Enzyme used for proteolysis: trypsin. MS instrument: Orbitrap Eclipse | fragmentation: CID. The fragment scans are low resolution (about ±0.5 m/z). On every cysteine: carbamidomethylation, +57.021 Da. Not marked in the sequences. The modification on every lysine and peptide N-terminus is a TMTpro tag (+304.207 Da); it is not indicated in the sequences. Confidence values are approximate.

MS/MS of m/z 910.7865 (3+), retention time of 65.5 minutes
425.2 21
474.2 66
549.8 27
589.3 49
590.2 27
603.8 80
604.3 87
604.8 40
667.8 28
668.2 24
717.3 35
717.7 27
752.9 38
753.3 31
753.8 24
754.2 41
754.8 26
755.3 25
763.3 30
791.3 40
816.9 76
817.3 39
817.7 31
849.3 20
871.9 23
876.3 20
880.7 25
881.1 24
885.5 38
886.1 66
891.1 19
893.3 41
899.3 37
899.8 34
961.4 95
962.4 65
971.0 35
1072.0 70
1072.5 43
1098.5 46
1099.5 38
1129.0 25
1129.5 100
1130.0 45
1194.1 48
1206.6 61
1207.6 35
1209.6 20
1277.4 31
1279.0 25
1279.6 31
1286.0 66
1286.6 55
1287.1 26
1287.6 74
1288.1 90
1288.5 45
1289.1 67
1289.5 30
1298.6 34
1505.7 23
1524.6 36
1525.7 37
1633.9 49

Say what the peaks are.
{"474.2": "y4", "589.3": "y5 +D", "791.3": "y7 +SD", "961.4": "y9 +GL", "1098.5": "y10 +H", "549.8": "y10^2+", "1524.6": "y14", "763.3": "y14^2+", "849.3": "b4", "425.2": "b4^2+", "1206.6": "b7 +ELD", "603.8": "b7^2+", "667.8": "b8^2+ +Q", "717.7": "b9^2+ +V", "752.9": "b10^2+ +A", "816.9": "b11^2+ +Q", "885.5": "b12^2+ +H", "1072.0": "b16^2+", "1129.5": "b17^2+ +D", "1194.1": "b18^2+ +E", "1279.0": "b20^2+ +IG", "1209.6": "y11-17", "962.4": "y9 iso1", "1099.5": "y10 iso1", "1207.6": "b7 iso1", "1525.7": "y14 iso1"}

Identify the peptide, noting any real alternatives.
ICRDELDQVAQHGLSDDEIGR, 0.99

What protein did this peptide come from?
Peptidase, M16 family (KY5_5866, A0A291QHC5), residues 355 to 375.

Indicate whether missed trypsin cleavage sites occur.
The chain stayed uncut after R3, which makes 1.

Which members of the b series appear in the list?
b4, b7, b8, b9, b10, b11, b12, b16, b17, b18 and b20.

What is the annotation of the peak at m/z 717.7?
mz=717.7; ion=b9^2+; description=the first 9 residues (ICRDELDQV), charge 2+